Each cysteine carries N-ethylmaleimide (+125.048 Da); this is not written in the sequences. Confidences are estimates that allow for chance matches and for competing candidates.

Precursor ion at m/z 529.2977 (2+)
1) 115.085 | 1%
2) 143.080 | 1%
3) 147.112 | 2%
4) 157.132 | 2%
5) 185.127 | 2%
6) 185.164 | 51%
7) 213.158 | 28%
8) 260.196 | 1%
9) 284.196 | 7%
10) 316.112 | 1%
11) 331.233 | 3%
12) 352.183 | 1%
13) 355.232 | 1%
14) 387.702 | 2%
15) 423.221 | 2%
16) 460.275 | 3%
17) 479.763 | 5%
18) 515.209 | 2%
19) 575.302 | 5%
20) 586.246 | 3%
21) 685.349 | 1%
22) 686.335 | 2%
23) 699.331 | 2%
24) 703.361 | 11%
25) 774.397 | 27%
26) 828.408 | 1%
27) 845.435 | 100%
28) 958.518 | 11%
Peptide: VLAAQDEALK
ID confidence: confident, 99%
Also possible: none
Elemental formula: C46H80N12O16
Bonds covered: 9 of 9
Residues the ladder does not order: none
Identified fragments: AA-CO internal (115.085) | AA internal (143.080) | y1 (147.112) | LA-CO internal (157.132) | LA internal (185.127) | a2 (185.164) | b2 (213.158) | y2 (260.196) | b3 (284.196) | DEA internal (316.112) | y3 (331.233) | y6++ (352.183) | b4 (355.232) | y7++ (387.702) | y8++ (423.221) | y4 (460.275) | y9++ (479.763) | y5 (575.302) | y6-H2O (685.349) | y6-NH3 (686.335) | y6 (703.361) | y7 (774.397) | y8-NH3 (828.408) | y8 (845.435) | y9 (958.518)

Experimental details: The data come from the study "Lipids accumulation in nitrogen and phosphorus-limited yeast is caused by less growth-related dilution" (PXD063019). The study's record names Yarrowia lipolytica and Rhodotorula toruloides. Sample conditions: strain: IFO0880; material: cells; method: label-free data-dependent acquisition, Orbitrap Fusion Lumos. The proteins underwent trypsin digestion. The technique used to fragment the peptides was HCD.